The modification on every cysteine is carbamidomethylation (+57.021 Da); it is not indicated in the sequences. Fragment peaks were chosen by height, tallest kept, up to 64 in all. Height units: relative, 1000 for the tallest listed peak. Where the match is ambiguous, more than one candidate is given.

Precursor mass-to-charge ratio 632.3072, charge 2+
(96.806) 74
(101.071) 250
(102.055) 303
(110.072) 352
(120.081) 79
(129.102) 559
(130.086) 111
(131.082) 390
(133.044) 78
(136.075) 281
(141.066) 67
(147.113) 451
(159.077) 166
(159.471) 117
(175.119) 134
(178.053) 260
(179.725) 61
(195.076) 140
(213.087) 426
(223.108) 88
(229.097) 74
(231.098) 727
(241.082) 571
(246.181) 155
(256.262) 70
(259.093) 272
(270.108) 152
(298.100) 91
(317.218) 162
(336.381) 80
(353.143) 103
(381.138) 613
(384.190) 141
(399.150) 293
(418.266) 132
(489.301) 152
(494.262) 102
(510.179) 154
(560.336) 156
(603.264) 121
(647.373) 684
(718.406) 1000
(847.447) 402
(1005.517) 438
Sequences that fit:
1) EEGTEASAATAVK - confident, 99%
Formula: C51H86N14O23
Theoretical neutral mass: 1262.5990 Da
Bond coverage: 10 of 12
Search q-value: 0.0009
From protein: Alpha-1-antichymotrypsin (SERPINA3, P01011)
Residues: 367-379
Specificity: one end was not made by the enzyme
Annotated peaks:
(96.806) 74 "n/a"
(101.071) 250 "n/a"
(102.055) 303 "a1"
(110.072) 352 "n/a"
(120.081) 79 "n/a"
(129.102) 559 "y1-18"
(130.086) 111 "y1-17"
(131.082) 390 "internal GT-28"
(133.044) 78 "n/a"
(136.075) 281 "n/a"
(141.066) 67 "internal GT-18"
(147.113) 451 "y1"
(159.077) 166 "internal GT"
(159.471) 117 "n/a"
(175.119) 134 "n/a"
(178.053) 260 "n/a"
(179.725) 61 "n/a"
(195.076) 140 "n/a"
(213.087) 426 "n/a"
(223.108) 88 "n/a"
(229.097) 74 "n/a"
(231.098) 727 "a2"
(241.082) 571 "b2-18"
(246.181) 155 "y2"
(256.262) 70 "n/a"
(259.093) 272 "b2"
(270.108) 152 "n/a"
(298.100) 91 "b3-18"
(317.218) 162 "y3"
(336.381) 80 "n/a"
(353.143) 103 "n/a"
(381.138) 613 "n/a"
(384.190) 141 "n/a"
(399.150) 293 "b4-18"
(418.266) 132 "y4"
(489.301) 152 "y5"
(494.262) 102 "y11-18^2+"
(510.179) 154 "n/a"
(560.336) 156 "y6"
(603.264) 121 "n/a"
(647.373) 684 "y7"
(718.406) 1000 "y8"
(847.447) 402 "y9"
(1005.517) 438 "y11"

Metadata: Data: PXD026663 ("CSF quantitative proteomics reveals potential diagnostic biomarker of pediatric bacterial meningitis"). This sample is of Homo sapiens origin. Sample conditions: material: cerebrospinal fluid. Digestion of the proteins employed trypsin. Data were collected on Q Exactive. Where isotope peaks gave a fragment's charge, it was converted to its singly charged m/z.